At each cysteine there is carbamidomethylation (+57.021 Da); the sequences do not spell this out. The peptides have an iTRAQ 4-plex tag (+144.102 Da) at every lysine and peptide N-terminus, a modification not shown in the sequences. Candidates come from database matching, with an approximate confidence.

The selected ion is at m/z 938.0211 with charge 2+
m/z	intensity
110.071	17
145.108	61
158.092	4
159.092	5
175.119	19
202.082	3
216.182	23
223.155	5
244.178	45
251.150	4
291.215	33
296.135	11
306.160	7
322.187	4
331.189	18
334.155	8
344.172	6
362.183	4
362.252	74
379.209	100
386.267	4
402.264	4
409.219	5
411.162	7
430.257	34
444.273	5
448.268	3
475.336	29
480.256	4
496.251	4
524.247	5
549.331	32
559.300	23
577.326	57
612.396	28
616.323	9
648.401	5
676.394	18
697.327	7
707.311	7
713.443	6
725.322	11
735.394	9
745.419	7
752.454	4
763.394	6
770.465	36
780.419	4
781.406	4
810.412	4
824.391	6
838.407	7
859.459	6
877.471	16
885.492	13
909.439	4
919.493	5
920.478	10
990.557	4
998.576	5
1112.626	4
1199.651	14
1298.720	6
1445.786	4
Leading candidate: VWFVSNIDGTHIAK
Posterior probability: 99%
Calculated mass: 1874.0294 Da | Precursor error: -0.9 ppm | Intensity explained: 69% | Bond coverage: 13 of 13 | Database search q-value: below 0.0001 | Residues the ladder does not order: none
Labelled peaks: 110.07: H immonium | 145.11: cleaved tag | 159.09: W immonium | 202.08: SN internal | 216.18: a1 | 223.16: HI-CO internal | 244.18: b1 | 251.15: HI internal | 291.22: y1 | 296.14: GTH internal | 306.16: WF-CO internal | 322.19: HIA internal | 334.16: WF internal | 362.25: y2 | 402.26: a2 | 409.22: GTHI internal | 411.16: DGTH internal | 430.26: b2 | 475.34: y3 | 549.33: a3 | 577.33: b3 | 612.40: y4 | 648.40: a4 | 676.39: b4 | 713.44: y5 | 745.42: b5-H2O | 752.45: y6-H2O | 770.47: y6 | 859.46: b6-H2O | 877.47: b6 | 885.49: y7 | 990.56: b7 | 998.58: y8 | 1112.63: y9 | 1199.65: y10 | 1298.72: y11 | 1445.79: y12

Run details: The sample was sourced from Mus musculus. Recorded for this sample: material: sperm; itraq mix: Cmtm4 knockout and wild type. Proteins were digested with trypsin. Instrument: Q Exactive.